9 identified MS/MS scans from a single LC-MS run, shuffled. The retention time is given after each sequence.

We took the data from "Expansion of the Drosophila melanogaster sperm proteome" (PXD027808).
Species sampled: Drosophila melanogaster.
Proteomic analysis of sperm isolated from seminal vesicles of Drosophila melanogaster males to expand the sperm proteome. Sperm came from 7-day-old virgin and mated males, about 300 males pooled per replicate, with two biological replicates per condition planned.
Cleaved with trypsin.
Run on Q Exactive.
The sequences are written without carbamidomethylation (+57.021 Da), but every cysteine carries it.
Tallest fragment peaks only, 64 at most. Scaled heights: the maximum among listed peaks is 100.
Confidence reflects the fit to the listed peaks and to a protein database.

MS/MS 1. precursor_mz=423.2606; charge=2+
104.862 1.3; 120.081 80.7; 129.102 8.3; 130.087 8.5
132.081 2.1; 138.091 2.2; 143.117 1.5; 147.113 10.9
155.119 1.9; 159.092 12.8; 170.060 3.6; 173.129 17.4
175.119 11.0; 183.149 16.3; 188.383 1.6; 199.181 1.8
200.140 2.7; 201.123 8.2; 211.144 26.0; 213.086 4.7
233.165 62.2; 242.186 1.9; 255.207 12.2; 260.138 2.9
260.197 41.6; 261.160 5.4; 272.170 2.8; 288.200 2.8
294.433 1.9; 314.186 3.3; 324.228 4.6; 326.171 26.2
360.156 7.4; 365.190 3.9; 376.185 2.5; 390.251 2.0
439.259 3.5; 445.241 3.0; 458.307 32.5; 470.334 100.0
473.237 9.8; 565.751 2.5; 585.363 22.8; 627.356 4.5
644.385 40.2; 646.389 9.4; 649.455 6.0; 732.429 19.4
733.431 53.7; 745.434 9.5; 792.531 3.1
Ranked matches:
1) LFDPIIK (0.99)
Peak labels: imm(F) (120.08) | y1-H2O (129.10) | y1-NH3 (130.09) | y1 (147.11) | PI-CO internal (183.15) | PI internal (211.14) | DP internal (213.09) | a2 (233.17) | y2-H2O (242.19) | y2 (260.20) | b2 (261.16) | PII internal (324.23) | DPI internal (326.17) | FDP internal (360.16) | b3 (376.19) | DPII internal (439.26) | y4 (470.33) | b4 (473.24) | y5 (585.36) | y6 (732.43)
Elution time: 63.1 minutes

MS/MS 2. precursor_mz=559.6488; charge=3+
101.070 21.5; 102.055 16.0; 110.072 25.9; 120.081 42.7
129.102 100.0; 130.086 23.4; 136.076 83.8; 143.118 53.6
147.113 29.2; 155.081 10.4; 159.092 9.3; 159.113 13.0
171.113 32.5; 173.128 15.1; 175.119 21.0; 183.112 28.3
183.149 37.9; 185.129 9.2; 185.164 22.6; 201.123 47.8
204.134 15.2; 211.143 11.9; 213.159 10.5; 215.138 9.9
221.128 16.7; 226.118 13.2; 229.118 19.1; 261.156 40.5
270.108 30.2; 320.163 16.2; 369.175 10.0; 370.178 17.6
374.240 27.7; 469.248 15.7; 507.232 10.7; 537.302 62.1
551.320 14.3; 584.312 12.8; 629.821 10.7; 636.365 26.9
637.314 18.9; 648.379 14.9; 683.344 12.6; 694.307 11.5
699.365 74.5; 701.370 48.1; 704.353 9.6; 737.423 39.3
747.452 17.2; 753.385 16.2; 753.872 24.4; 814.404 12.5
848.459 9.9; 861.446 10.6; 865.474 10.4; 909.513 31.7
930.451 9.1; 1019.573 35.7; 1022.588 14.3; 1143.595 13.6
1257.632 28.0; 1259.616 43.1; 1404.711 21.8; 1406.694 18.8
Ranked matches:
1) LKDLNDLQTVYLNK (0.90)
Peak labels: imm(Q) (101.07) | y1-H2O (129.10) | y1-NH3 (130.09) | imm(Y) (136.08) | y1 (147.11) | y2 (261.16) | y3 (374.24) | y4 (537.30) | y5 (636.37) | b6 (699.37) | y6 (737.42) | y7-NH3 (848.46) | y7 (865.47)
Elution time: 62.9 minutes

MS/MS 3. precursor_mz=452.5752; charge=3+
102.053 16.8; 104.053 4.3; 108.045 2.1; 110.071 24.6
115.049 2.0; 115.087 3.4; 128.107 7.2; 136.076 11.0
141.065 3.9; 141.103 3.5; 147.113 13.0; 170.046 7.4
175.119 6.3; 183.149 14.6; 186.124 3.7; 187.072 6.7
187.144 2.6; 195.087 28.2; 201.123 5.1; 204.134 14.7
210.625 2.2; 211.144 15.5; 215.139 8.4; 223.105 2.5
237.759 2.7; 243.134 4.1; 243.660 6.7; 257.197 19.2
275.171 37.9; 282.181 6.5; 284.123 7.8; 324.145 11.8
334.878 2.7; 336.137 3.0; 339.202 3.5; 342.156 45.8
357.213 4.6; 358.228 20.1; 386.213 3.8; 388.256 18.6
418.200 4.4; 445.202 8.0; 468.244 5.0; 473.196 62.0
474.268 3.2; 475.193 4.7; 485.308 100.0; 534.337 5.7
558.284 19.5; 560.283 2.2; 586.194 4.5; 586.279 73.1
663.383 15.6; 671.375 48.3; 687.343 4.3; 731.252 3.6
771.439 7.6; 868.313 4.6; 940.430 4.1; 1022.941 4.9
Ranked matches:
1) HGFMLVGEPLAGK (0.99)
Peak labels: imm(E) (102.05) | imm(M) (104.05) | imm(H) (110.07) | y1 (147.11) | PL-CO internal (183.15) | y2-H2O (186.12) | GE internal (187.07) | b2 (195.09) | y2 (204.13) | PL internal (211.14) | y3 (275.17) | PLA internal (282.18) | GEP internal (284.12) | b3-H2O (324.15) | GFM internal (336.14) | PLAG internal (339.20) | b3 (342.16) | y4 (388.26) | a4 (445.20) | b4 (473.20) | y5 (485.31) | a5 (558.28) | b5 (586.28) | y7 (671.38)
Elution time: 67.6 minutes

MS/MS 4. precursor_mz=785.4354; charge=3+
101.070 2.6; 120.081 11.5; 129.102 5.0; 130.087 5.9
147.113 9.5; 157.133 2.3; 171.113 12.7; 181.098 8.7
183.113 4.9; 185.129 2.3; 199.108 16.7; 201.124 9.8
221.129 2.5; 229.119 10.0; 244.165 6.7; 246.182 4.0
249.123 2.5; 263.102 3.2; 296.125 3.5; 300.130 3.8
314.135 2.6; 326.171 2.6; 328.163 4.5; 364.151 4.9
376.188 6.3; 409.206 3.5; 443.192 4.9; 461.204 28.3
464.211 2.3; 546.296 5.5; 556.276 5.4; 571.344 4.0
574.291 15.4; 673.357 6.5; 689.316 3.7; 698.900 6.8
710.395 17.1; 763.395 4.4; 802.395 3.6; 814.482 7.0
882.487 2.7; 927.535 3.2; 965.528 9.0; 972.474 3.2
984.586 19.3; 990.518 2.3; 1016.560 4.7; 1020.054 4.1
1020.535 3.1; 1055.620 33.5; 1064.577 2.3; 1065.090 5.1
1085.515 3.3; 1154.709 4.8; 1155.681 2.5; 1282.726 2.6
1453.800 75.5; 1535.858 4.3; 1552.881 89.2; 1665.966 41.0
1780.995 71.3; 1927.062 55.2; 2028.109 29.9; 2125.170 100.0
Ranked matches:
1) LDPTFDIVGNQVAGISRPEVVK (0.90)
Peak labels: imm(Q) (101.07) | imm(F) (120.08) | y1-H2O (129.10) | y1-NH3 (130.09) | y1 (147.11) | VA internal (171.11) | PT-H2O internal (181.10) | PT internal (199.11) | a2 (201.12) | TF-CO internal (221.13) | b2 (229.12) | y2 (246.18) | TF internal (249.12) | FD internal (263.10) | DPT-H2O internal (296.13) | GNQ internal (300.13) | DPT internal (314.14) | b3 (326.17) | TFD internal (364.15) | FDI internal (376.19) | b4-H2O (409.21) | DPTF internal (461.20) | a5 (546.30) | b5-H2O (556.28) | y5 (571.34) | b5 (574.29) | PTFDIV internal (673.36) | b6 (689.32) | y13++ (698.90) | b7 (802.40) | y7 (814.48) | y17-NH3++ (882.49) | y9 (984.59) | y10 (1055.62) | y15-NH3 (1535.86) | y15 (1552.88) | y16 (1665.97) | y17 (1781.00)
Elution time: 73.6 minutes

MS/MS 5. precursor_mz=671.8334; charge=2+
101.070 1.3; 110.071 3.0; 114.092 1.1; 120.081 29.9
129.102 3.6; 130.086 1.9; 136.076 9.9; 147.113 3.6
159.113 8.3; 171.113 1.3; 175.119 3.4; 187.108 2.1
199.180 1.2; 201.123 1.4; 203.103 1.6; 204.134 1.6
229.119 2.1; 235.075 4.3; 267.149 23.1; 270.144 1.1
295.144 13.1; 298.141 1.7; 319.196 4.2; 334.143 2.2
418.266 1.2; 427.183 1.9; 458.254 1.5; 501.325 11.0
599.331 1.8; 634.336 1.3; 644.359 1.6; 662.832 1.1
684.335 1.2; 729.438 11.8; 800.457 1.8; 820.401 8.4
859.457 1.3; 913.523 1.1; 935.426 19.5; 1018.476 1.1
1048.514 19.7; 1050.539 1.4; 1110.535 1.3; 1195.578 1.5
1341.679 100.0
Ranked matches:
1) FFIDGESEVTAK (0.90)
Peak labels: imm(F) (120.08) | y1-H2O (129.10) | y1-NH3 (130.09) | y1 (147.11) | y2-NH3 (201.12) | ID internal (229.12) | a2 (267.15) | b2 (295.14) | y3 (319.20) | y4 (418.27) | y6 (634.34) | y8 (820.40) | y9 (935.43) | y10 (1048.51) | y11 (1195.58)
Elution time: 61.1 minutes

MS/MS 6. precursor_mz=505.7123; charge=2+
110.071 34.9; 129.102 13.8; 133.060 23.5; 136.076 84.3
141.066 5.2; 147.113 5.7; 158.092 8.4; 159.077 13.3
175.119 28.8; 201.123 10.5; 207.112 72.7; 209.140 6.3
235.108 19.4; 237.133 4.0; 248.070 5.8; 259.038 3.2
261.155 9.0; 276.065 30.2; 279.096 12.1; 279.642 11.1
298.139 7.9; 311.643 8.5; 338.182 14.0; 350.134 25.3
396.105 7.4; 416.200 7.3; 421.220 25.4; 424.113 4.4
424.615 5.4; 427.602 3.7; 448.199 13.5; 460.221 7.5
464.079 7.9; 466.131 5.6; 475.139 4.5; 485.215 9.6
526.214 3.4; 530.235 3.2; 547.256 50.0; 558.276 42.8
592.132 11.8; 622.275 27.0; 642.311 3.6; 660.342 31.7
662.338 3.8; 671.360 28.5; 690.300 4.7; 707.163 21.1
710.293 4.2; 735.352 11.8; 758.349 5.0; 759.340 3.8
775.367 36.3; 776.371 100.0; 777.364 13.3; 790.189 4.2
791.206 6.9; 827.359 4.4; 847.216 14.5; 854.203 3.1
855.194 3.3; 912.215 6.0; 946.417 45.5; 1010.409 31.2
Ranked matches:
1) DCLHM[+15.9949]YR (0.99)
Peak labels: imm(H) (110.07) | imm(Y) (136.08) | y1-NH3 (158.09) | y1 (175.12) | a2 (248.07) | b2 (276.07) | y4-CH4SO++ (279.64) | y4++ (311.64) | y2 (338.18) | y6-CH4SO++ (416.20) | y3-CH4SO (421.22) | y6++ (448.20) | y3 (485.22) | b4 (526.21) | y4-CH4SO (558.28) | y4 (622.28) | y5-CH4SO (671.36) | y5 (735.35)
Likely also present: AYDLSNNGR (2+, m/z 505.24): b2 (235.11) | b3 (350.13) | y5 (547.26) | y6 (660.34) | y7 (775.37)
Elution time: 33.2 minutes

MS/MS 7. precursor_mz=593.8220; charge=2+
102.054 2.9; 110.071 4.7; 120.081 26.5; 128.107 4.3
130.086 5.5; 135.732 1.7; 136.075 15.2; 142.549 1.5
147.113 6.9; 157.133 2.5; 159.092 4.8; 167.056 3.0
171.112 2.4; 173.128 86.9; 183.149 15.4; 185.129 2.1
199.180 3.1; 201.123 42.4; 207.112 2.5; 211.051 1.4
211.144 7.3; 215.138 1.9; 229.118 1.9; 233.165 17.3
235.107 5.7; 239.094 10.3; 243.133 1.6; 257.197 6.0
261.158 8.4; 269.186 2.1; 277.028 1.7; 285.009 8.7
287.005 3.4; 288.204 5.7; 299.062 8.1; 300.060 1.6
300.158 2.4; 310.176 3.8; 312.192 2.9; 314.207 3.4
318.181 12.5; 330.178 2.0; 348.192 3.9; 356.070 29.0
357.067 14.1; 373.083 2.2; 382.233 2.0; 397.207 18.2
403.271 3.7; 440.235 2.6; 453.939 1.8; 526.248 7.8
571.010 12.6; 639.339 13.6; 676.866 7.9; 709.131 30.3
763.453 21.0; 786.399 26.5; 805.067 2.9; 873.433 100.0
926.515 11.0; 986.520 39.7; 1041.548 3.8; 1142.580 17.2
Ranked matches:
1) SLISFLESYK (0.99)
Peak labels: imm(E) (102.05) | imm(F) (120.08) | y1-NH3 (130.09) | imm(Y) (136.08) | y1 (147.11) | a2 (173.13) | b2 (201.12) | SF-CO internal (207.11) | LE-CO internal (215.14) | FL-CO internal (233.17) | SF internal (235.11) | LE internal (243.13) | FL internal (261.16) | y2 (310.18) | b3 (314.21) | ISF internal (348.19) | y3 (397.21) | y4 (526.25) | y5 (639.34) | y6 (786.40) | y7 (873.43) | y8 (986.52)
Elution time: 88.0 minutes

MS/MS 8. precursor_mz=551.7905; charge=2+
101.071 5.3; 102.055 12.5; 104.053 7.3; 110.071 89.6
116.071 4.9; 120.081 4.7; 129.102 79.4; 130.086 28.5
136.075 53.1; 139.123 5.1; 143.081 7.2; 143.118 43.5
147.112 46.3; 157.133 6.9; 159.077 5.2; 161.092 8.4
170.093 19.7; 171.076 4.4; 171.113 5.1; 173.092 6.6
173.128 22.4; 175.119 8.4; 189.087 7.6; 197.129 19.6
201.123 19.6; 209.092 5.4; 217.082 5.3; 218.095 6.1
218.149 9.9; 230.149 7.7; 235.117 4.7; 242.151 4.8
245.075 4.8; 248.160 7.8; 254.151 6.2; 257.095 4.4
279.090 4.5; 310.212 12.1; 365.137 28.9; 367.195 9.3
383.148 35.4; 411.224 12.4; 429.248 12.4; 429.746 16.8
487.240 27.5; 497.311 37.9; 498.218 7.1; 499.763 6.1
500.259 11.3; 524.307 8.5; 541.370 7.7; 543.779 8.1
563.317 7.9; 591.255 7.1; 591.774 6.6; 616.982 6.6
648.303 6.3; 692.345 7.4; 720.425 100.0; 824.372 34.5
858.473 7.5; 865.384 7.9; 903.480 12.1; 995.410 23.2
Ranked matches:
1) NMHPVLYTK (0.99)
Peak labels: imm(M) (104.05) | imm(H) (110.07) | y1-H2O (129.10) | y1-NH3 (130.09) | imm(Y) (136.08) | y1 (147.11) | PV internal (197.13) | a2 (218.10) | y2-H2O (230.15) | HP internal (235.12) | y2 (248.16) | PVL internal (310.21) | b3-H2O (365.14) | b3 (383.15) | y3 (411.22) | y7++ (429.25) | y4 (524.31) | b6 (692.35) | y6 (720.43)
Elution time: 44.4 minutes

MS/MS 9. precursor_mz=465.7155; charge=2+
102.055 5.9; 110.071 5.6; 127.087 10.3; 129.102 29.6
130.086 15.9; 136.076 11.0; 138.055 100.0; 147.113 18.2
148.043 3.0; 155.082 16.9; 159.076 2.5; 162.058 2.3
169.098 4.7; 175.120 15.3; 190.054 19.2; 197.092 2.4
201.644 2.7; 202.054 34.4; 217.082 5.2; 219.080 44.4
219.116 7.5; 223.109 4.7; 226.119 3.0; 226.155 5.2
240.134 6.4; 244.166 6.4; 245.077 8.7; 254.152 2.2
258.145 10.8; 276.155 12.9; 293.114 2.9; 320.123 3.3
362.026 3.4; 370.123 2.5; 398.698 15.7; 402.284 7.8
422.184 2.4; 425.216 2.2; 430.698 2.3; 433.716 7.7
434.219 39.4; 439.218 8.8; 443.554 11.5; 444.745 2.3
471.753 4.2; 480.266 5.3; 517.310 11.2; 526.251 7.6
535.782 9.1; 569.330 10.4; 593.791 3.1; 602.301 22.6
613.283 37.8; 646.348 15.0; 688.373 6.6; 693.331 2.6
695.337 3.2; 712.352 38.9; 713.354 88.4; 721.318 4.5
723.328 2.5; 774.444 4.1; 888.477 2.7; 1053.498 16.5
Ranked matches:
1) AM[+15.9949]VSSYEK (0.99)
Peak labels: imm(E) (102.06) | y1-H2O (129.10) | y1-NH3 (130.09) | imm(Y) (136.08) | y1 (147.11) | b2-CH4SO (155.08) | b2 (219.08) | b3-CH4SO (254.15) | y2-H2O (258.15) | y2 (276.16) | precursor-CH4SO++ (433.72) | y3 (439.22) | y4 (526.25) | y5 (613.28) | y6 (712.35)
Elution time: 25.7 minutes